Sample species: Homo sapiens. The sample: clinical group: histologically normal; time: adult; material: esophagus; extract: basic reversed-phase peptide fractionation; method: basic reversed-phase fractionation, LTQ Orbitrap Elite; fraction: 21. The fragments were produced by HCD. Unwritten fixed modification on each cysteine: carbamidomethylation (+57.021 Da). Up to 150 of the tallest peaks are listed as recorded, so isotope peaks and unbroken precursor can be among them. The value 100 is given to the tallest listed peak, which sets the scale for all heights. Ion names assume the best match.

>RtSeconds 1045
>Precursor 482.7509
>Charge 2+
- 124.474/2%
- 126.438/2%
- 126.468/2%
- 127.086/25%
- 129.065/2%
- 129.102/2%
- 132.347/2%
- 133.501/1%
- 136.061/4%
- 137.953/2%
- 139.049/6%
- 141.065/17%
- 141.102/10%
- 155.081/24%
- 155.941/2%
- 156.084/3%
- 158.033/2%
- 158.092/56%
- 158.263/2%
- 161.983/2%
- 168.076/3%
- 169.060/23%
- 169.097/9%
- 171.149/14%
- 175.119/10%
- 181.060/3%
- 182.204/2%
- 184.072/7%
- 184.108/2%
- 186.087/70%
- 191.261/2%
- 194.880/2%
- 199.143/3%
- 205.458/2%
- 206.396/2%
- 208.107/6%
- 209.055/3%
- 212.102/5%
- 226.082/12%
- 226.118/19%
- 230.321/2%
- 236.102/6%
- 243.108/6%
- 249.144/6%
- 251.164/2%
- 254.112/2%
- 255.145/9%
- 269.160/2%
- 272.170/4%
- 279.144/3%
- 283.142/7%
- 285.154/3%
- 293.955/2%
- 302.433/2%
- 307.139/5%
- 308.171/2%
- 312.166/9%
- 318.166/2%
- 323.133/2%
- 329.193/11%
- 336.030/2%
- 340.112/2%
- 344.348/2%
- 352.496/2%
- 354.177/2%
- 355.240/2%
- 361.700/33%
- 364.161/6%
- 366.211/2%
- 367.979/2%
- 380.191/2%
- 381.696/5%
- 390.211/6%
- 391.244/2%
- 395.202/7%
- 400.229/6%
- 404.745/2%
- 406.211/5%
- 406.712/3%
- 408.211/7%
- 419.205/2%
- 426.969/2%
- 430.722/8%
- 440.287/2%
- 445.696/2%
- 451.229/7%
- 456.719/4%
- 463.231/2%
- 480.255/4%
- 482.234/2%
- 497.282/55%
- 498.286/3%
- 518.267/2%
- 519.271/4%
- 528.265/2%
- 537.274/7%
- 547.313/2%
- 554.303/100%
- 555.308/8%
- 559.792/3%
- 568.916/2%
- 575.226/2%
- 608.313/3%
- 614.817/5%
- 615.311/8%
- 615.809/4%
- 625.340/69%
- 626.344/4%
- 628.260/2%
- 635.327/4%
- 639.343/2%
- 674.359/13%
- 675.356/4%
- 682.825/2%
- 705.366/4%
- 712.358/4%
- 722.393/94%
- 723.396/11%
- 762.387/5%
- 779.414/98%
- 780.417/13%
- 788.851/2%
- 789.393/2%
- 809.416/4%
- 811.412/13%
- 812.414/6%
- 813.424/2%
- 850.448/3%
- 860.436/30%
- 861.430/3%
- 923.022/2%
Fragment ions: 175.119 (y1 +R) | 272.170 (y2 +P) | 329.193 (y3 +G) | 400.229 (y4 +A) | 497.282 (y5 +P) | 249.144 (y5^2+) | 554.303 (y6 +G) | 625.340 (y7 +A) | 722.393 (y8 +P) | 361.700 (y8^2+) | 779.414 (y9 +G) | 390.211 (y9^2+) | 850.448 (y10 +A) | 186.087 (b2 +NA) | 243.108 (b3 +G) | 255.145 (y2-NH3) | 312.166 (y3-NH3) | 480.255 (y5-NH3) | 537.274 (y6-NH3) | 608.313 (y7-NH3) | 705.366 (y8-NH3) | 762.387 (y9-NH3) | 381.696 (y9-NH3^2+) | 168.076 (b2-H2O) | 169.060 (b2-NH3) | 226.082 (b3-NH3) | 323.133 (b4-NH3) | 158.092 (a2) | 127.086 (GP-CO internal) | 129.065 (AG internal) | 141.102 (PA-CO internal) | 155.081 (GP internal) | 169.097 (PA internal) | 226.118 (AGP internal) | 283.142 (GPAG internal) | 451.229 (PAGPAG internal) | 156.084 (GP internal isotope) | 498.286 (y5 isotope) | 555.308 (y6 isotope) | 626.344 (y7 isotope) | 723.396 (y8 isotope) | 780.417 (y9 isotope)
Sequences that fit:
1) NAGPAGPAGPR (99%)
PTMs: none | Chemical formula: C40H65N15O13 | Calculated monoisotopic mass: 963.4886 Da | Mass error: -1.4 ppm | Share of listed intensity explained: 72% | Protein match: Collagen alpha-2(I) chain (COL1A2, P08123) | Residues: 272-282 | Species: Homo sapiens | Measured neutral mass: 963.487 Da